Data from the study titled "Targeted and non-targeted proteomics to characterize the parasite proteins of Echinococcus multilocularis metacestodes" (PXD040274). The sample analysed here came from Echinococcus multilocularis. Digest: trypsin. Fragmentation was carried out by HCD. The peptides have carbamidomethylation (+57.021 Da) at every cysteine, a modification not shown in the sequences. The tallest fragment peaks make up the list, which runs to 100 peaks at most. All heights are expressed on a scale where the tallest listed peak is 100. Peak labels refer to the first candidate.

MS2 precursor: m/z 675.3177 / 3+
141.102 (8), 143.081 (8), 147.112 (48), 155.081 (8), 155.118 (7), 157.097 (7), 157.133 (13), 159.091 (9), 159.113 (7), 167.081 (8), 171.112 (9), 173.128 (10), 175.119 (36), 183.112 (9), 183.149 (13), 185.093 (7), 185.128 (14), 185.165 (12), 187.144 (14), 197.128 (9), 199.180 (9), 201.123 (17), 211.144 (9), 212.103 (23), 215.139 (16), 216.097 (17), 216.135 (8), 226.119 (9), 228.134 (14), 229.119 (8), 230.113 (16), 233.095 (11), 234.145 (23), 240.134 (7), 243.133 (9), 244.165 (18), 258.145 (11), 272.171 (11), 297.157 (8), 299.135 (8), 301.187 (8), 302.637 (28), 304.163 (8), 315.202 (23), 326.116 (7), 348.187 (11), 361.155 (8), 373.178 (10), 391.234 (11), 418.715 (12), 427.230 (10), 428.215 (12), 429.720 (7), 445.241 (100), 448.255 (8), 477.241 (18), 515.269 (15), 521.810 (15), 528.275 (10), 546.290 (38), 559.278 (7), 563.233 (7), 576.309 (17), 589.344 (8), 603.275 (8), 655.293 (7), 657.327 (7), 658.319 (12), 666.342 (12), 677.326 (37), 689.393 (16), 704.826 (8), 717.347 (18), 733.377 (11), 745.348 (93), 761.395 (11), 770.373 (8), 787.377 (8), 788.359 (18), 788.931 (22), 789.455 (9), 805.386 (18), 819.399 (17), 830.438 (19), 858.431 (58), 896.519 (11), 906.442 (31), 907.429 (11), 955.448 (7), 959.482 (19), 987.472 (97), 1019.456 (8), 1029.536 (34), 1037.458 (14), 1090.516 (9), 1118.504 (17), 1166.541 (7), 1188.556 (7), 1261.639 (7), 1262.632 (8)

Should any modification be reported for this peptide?
None to report.

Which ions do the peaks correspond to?
143.081 [int AA]; 147.112 [y1]; 157.133 [int AL-28]; 185.128 [int AL]; 212.103 [int PN]; 215.139 [int LE-28]; 216.135 [y2-18]; 230.113 [int TQ]; 233.095 [int MT]; 234.145 [y2]; 243.133 [int LE]; 299.135 [int PNS]; 348.187 [y3]; 361.155 [int MTQ]; 373.178 [b3]; 427.230 [y4-18]; 428.215 [y4-17]; 429.720 [b8(2+)]; 445.241 [y4]; 528.275 [y5-18]; 546.290 [y5]; 603.275 [b5]; 677.326 [y6]; 745.348 [b7]; 787.377 [y7-18]; 788.359 [y7-17]; 805.386 [y7]; 830.438 [a8]; 858.431 [b8]; 906.442 [y8]; 959.482 [a9]; 987.472 [b9]; 1019.456 [y9-18]; 1037.458 [y9]; 1090.516 [a10]; 1118.504 [b10]

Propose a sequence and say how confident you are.
  SREETAALEMTQMTPNSK, very high, 99%

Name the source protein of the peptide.
Dentin sialophosphoprotein (EmuJ_000750800, A0A068YCE1), residues 458 to 475.